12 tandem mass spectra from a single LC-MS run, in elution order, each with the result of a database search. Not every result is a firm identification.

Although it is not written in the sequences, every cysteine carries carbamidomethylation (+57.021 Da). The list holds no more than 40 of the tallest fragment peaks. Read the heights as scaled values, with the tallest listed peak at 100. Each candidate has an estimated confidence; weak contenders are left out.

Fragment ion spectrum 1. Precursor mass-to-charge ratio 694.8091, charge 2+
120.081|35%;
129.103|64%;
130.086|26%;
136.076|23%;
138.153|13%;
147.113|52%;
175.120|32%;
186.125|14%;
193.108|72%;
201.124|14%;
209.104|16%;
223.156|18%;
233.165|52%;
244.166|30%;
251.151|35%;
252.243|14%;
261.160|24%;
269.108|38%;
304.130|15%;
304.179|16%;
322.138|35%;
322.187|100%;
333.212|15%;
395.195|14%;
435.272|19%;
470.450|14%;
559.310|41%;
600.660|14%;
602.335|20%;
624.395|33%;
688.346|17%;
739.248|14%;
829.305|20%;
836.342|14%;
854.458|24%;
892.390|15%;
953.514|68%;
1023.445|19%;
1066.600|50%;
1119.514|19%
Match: HMANMDEPESVK via the M+1 peak - favoured
Fragment assignments: 147.113 y1 | 333.212 y3 | 559.310 y5 | 688.346 y6 | 1119.514 y10 | 269.108 b2 | 829.305 b7 | 129.103 y1-H2O | 130.086 y1-NH3 | 322.138 b3-H2O

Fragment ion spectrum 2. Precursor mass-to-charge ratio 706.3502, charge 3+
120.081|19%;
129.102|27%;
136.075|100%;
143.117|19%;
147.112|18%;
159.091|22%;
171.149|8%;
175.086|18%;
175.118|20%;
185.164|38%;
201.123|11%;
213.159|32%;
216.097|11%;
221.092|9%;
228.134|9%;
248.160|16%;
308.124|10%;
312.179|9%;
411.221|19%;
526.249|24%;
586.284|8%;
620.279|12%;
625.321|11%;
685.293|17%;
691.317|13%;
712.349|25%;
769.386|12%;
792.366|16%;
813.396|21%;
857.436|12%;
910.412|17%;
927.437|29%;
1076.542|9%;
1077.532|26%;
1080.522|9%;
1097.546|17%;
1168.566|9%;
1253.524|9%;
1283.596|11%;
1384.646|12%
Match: INDKN[Deamidated]LSAYGLNTSVDYTK - probable
Fragment assignments: 147.112 y1 | 248.160 y2 | 411.221 y3 | 526.249 y4 | 625.321 y5 | 712.349 y6 | 813.396 y7 | 927.437 y8 | 1097.546 y10 | 228.134 b2 | 586.284 b5 | 857.436 b8 | 129.102 y1-H2O | 910.412 y8-NH3 | 1080.522 y10-NH3 | 201.123 int(LS) | 216.097 int(NT) | 221.092 int(YG) | 136.075 Imm-Y

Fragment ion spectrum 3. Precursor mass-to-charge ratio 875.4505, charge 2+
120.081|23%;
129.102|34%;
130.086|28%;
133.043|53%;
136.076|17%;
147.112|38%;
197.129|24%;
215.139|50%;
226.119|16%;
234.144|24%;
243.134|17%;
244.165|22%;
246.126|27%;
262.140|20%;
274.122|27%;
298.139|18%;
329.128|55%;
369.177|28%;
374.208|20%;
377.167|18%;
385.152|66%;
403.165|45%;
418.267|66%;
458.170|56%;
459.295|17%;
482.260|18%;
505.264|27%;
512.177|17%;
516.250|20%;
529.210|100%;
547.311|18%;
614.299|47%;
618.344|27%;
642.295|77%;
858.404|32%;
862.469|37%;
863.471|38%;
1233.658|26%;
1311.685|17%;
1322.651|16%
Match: EICLLEQPFIKDDK via the M+2 peak - probable / EICLLEQ[Deamidated]PFIKDDK via the M+1 peak - outside chance
The extra dalton could be deamidation or an isotope peak.
Fragment assignments, assuming the first: 147.112 y1 | 262.140 y2 | 377.167 y3 | 505.264 y4 | 618.344 y5 | 862.469 y7 | 243.134 b2 | 403.165 b3 | 516.250 b4 | 129.102 y1-H2O | 130.086 y1-NH3 | 385.152 b3-H2O | 215.139 a2 | 120.081 Imm-F | 133.043 Imm-C(cam) | 863.471 y7 M+1

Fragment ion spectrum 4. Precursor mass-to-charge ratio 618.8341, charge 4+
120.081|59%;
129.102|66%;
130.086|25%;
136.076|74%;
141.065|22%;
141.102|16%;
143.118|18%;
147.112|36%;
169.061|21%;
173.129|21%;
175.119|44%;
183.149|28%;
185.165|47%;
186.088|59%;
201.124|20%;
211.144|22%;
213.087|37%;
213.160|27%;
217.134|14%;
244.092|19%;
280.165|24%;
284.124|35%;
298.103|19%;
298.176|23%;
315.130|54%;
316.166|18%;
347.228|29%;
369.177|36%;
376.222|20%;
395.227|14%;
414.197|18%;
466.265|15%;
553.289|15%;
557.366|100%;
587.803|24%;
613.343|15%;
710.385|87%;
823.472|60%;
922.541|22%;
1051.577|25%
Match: VIYVHPTSHASYYPDALPLSLK via the M+1 peak - probable
Fragment assignments: 147.112 y1 | 347.228 y3 | 557.366 y5 | 213.160 b2 | 376.222 b3 | 553.289 b10^2 | 129.102 y1-H2O | 130.086 y1-NH3 | 710.385 y13-H2O^2 | 587.803 b11-H2O^2 | 185.165 a2 | 280.165 int(PLS-H2O) | 284.124 int(PDA) | 298.176 int(PLS) | 136.076 Imm-Y

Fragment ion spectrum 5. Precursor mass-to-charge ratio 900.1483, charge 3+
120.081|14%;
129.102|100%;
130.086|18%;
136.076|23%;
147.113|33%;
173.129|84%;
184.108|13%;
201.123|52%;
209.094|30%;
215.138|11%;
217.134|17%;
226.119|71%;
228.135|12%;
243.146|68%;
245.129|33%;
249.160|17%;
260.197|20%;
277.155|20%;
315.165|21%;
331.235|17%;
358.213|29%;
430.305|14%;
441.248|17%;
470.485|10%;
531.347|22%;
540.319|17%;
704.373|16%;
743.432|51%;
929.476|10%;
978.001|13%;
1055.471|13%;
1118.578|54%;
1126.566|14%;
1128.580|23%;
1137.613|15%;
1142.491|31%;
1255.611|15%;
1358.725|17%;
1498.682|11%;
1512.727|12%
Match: SINKPFITVLNSQHPYDPDTVALK via the M+1 peak - favoured / SINKPFITVLN[Deamidated]SQHPYDPDTVALK - outside chance
The extra dalton could be deamidation or an isotope peak.
Fragment assignments, assuming the first: 147.113 y1 | 260.197 y2 | 331.235 y3 | 430.305 y4 | 531.347 y5 | 743.432 y7 | 1118.578 y10 | 1255.611 y11 | 201.123 b2 | 315.165 b3 | 540.319 b5 | 978.001 b17^2 | 129.102 y1-H2O | 130.086 y1-NH3 | 173.129 a2 | 215.138 int(IT) | 217.134 int(PF-CO) | 228.135 int(IN) | 243.146 int(NK) | 245.129 int(PF) | 358.213 int(PFI) | 120.081 Imm-F | 136.076 Imm-Y

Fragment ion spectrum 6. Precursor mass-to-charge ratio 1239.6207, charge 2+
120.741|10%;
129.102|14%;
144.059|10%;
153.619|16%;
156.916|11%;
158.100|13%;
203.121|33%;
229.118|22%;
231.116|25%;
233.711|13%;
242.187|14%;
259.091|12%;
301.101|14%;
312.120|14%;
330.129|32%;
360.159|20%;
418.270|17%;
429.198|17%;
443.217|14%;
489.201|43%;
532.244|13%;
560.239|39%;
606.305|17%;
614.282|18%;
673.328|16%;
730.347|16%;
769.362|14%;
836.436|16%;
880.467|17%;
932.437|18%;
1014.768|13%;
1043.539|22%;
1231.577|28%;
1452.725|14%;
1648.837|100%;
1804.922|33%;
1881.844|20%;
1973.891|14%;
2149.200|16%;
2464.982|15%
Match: MVEEAIGVPVSANHYYAIDGTIK via the M+1 peak - secure
Fragment assignments: 418.270 y4 | 880.467 y8 | 1043.539 y9 | 1452.725 y13 | 1648.837 y15 | 1804.922 y17 | 231.116 b2 | 360.159 b3 | 489.201 b4 | 560.239 b5 | 673.328 b6 | 730.347 b7 | 129.102 y1-H2O | 242.187 y2-H2O | 203.121 a2 | 532.244 a5 | 229.118 int(VE) | 259.091 int(EE) | 312.120 int(EEA-H2O) | 330.129 int(EEA) | 429.198 int(VEEA) | 443.217 int(EEAI)

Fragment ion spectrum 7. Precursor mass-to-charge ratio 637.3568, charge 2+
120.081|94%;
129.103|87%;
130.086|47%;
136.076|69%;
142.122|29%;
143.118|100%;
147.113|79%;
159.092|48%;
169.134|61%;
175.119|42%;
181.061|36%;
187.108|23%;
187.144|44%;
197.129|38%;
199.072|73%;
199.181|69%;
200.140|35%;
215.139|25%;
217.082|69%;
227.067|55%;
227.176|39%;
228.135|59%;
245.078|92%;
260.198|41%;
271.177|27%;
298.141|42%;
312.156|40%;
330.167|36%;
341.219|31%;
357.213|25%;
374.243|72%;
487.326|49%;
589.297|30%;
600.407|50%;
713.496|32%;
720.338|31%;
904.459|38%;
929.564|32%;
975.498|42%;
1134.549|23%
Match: EDVSELILNIK via the M+1 peak - secure
Fragment assignments: 147.113 y1 | 260.198 y2 | 374.243 y3 | 487.326 y4 | 600.407 y5 | 713.496 y6 | 929.564 y8 | 245.078 b2 | 129.103 y1-H2O | 130.086 y1-NH3 | 357.213 y3-NH3 | 227.067 b2-H2O | 217.082 a2 | 312.156 int(SEL-H2O) | 330.167 int(SEL) | 341.219 int(ILN)

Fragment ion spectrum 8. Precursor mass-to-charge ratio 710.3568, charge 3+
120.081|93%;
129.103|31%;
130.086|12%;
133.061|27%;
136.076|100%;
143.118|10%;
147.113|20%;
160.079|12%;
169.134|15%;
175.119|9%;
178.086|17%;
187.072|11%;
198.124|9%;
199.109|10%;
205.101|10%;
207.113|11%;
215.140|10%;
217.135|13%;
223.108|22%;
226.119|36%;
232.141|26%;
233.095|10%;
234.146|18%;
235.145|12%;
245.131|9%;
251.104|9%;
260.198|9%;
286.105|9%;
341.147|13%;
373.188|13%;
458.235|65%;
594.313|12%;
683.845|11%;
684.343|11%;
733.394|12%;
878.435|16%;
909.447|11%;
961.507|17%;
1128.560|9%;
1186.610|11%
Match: FPQFLEPYYTLRDPEGR via the M+1 peak - probable
Fragment assignments: 175.119 y1 | 232.141 y2 | 458.235 y4 | 683.845 y11^2 | 878.435 y14^2 | 245.131 b2 | 373.188 b3 | 217.135 a2 | 187.072 int(EG) | 198.124 int(PQ-CO) | 215.140 int(TL) | 226.119 int(PQ) | 120.081 Imm-F | 136.076 Imm-Y | 684.343 y11^2 M+1

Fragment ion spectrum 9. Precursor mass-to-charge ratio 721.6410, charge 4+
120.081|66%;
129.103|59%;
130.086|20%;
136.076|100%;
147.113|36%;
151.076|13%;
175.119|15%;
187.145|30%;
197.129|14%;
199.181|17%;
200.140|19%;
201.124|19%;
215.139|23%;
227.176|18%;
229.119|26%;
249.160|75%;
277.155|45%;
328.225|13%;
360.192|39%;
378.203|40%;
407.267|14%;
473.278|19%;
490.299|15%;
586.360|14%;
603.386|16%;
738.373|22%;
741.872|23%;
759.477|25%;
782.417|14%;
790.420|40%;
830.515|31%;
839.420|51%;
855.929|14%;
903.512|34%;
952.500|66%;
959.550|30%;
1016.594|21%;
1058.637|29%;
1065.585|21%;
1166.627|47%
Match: KDLGIHSEMISDGVVELVEAGVITNKK via the M+2 peak - probable
Fragment assignments: 147.113 y1 | 490.299 y4 | 603.386 y5 | 759.477 y7 | 830.515 y8 | 959.550 y9 | 1058.637 y10 | 586.360 y11^2 | 741.872 b14^2 | 855.929 b16^2 | 129.103 y1-H2O | 130.086 y1-NH3 | 473.278 y4-NH3

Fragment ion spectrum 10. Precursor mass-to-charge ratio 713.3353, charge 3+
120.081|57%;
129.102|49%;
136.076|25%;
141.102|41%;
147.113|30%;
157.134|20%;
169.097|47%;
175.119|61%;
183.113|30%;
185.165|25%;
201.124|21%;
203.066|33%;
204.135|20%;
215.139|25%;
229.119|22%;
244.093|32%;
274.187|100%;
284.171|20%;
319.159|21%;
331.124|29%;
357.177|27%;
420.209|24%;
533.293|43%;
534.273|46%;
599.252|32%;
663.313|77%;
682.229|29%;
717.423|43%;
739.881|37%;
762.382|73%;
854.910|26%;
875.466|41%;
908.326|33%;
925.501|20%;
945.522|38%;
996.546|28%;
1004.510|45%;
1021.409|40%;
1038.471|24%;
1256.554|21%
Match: SDQVDDPELIELVEMEVR plus a sodium ion in place of a proton (+21.982 Da), site not determined - probable
Fragment assignments: 175.119 y1 | 274.187 y2 | 534.273 y4 | 663.313 y5 | 762.382 y6 | 875.466 y7 | 1004.510 y8 | 739.881 y12^2 | 854.910 y14^2 | 203.066 b2 | 331.124 b3 | 908.326 b8 | 1021.409 b9 | 201.124 int(VE-CO) | 229.119 int(VE) | 244.093 int(DQ)

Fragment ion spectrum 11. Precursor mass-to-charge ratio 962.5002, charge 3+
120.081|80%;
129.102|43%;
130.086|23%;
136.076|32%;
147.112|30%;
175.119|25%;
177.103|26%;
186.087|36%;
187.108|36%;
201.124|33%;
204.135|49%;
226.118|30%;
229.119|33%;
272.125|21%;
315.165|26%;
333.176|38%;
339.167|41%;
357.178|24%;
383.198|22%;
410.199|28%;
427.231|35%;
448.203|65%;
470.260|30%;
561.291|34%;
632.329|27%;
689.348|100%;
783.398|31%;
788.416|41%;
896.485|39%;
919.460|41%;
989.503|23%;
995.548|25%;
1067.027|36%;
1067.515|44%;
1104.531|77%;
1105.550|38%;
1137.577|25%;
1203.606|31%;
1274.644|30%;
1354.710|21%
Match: QGLGAPSTAIVSVGDVVEVGQMVGAIDEGK via the M+2 peak - secure
Fragment assignments: 147.112 y1 | 204.135 y2 | 333.176 y3 | 448.203 y4 | 561.291 y5 | 632.329 y6 | 689.348 y7 | 788.416 y8 | 919.460 y9 | 1104.531 y11 | 1203.606 y12 | 186.087 b2 | 427.231 b5 | 783.398 b9 | 896.485 b10 | 995.548 b11 | 129.102 y1-H2O | 130.086 y1-NH3 | 187.108 y2-NH3 | 315.165 y3-H2O | 339.167 b4-NH3 | 410.199 b5-NH3 | 201.124 int(VE-CO) | 226.118 int(GAP) | 229.119 int(VE) | 272.125 int(VGD) | 357.178 int(APST) | 470.260 int(PSTAI)

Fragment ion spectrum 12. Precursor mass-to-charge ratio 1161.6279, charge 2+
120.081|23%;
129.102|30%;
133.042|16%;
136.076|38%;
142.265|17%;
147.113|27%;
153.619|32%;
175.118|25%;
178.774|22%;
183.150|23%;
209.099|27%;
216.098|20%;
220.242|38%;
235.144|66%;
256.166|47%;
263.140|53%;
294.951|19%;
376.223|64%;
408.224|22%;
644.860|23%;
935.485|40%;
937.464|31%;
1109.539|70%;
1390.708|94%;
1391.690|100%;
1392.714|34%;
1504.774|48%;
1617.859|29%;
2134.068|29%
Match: YVIINTLNPAITAATQWFER via the M+1 peak - probable
Fragment assignments: 175.118 y1 | 937.464 y7 | 1109.539 y9 | 1390.708 y12 | 1504.774 y13 | 1617.859 y14 | 263.140 b2 | 376.223 b3 | 235.144 a2 | 216.098 int(NT) | 120.081 Imm-F | 136.076 Imm-Y

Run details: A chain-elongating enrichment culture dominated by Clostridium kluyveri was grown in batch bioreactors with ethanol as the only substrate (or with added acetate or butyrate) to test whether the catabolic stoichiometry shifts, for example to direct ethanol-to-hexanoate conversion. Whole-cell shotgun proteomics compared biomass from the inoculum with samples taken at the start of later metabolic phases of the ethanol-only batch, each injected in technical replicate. The sample: organism: Clostridium kluyveri-dominated enrichment culture; material: cell pellet; medium: mineral medium. Proteolysis: trypsin. Acquisition details: instrument Q Exactive, fragmentation HCD.